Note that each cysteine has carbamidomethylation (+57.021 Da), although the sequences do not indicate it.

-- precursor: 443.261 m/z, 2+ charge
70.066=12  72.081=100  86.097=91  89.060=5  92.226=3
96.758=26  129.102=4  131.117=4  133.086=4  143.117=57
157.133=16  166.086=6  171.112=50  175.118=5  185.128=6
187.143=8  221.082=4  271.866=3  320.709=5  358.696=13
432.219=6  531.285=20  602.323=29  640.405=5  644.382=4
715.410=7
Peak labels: 72.08 -> V immonium | 86.10 -> L/I immonium | 143.12 -> a2 | 171.11 -> b2 | 602.32 -> y5 | 531.29 -> y4 | 157.13 -> int AL-CO | 715.41 -> y6 | 432.22 -> y3 | 185.13 -> int AL | 175.12 -> y1
Assignment: VALAVQER, confident
Theoretical neutral mass: 884.5080 Da
Matched intensity: 78%
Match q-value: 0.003
Protein: aldehyde dehydrogenase (NAD(+)) (TRIADDRAFT_35608, B3RRD4)
Precursor neutral mass: 884.507 Da

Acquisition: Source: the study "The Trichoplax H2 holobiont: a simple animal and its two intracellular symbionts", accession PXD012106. Sample origin: Trichoplax sp. H2. Sample details: material: whole animals. Proteins were proteolysed with trypsin. These are HCD spectra acquired on Q Exactive.